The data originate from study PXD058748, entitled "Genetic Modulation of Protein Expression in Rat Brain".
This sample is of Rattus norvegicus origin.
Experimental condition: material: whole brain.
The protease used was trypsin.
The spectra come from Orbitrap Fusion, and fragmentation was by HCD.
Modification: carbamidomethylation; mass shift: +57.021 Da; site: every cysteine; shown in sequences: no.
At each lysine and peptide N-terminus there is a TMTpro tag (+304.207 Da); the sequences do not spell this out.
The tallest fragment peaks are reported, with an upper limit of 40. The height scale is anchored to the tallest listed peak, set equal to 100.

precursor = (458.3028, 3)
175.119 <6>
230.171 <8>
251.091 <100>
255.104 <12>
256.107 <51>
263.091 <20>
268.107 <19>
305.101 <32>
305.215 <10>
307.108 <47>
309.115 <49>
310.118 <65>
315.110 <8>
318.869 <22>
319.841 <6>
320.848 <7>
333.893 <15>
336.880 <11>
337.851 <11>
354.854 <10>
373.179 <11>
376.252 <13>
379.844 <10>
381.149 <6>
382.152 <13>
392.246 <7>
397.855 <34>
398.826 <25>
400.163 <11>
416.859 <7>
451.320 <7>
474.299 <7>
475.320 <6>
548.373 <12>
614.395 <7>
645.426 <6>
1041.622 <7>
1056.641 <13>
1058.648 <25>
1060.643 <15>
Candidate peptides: {"AVRPPPK": "90%"}
Modifications: only the fixed ones; Formula: C51[13C]14H111N13[15N]4O14; Precursor mass error: +1.3 ppm; Cleavages seen: 5 of 6; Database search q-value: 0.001; From protein: Nucleolar and coiled-body phosphoprotein 1 (Nolc1, P41777); Position in protein: 159-165; Order not shown by the fragments: R3-P4
Peaks accounted for:
451.320	y1
548.373	y2
645.426	y3
376.252	b1
475.320	b2
614.395	b3-NH3
305.215	intact tag